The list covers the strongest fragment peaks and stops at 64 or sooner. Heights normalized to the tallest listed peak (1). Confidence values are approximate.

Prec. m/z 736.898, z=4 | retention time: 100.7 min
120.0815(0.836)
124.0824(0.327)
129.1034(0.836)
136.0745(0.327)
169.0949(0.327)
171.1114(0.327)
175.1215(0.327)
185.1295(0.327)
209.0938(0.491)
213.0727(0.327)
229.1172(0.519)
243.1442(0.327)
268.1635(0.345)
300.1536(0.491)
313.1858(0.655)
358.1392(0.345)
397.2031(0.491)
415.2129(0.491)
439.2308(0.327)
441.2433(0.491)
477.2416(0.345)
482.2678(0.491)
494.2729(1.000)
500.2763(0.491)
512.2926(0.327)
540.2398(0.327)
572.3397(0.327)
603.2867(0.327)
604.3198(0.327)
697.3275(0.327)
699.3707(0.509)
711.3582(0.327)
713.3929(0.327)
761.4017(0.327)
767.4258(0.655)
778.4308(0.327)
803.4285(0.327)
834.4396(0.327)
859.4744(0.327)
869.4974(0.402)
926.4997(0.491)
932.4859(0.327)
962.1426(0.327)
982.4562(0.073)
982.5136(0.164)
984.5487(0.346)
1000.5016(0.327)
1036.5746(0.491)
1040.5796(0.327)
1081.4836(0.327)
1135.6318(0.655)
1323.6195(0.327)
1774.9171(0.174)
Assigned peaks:
mz,ion
397.2031,y_3 +YSK
494.2729,y_4 +P
1036.5746,y_9
1135.6318,y_10 +V
767.4258,y_14^2+
185.1295,b_2 +AI
500.2763,b_5 +TDV
713.3929,b_7 +VN
129.1034,y_1-H2O
477.2416,y_4-NH3
268.1635,b_3-H2O
482.2678,b_5-H2O
136.0745,immonium Y
Candidate sequences:
1) AITDVVNVGIGGSDLGPLMVTEALKPYSK	probable, 90%
Modified residues: none
Formula: C131H218N32O42S
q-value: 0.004

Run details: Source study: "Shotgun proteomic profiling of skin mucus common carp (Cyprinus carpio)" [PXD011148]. Sampled organism(s): Cyprinus carpio. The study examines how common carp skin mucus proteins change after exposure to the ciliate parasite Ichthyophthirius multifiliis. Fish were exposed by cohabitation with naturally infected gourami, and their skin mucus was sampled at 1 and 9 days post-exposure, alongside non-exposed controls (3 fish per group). The sample: material: skin mucus; treatment: non-exposed control; group: non-exposed control. Proteolysis: trypsin. Mass spectrometer: TripleTOF 5600.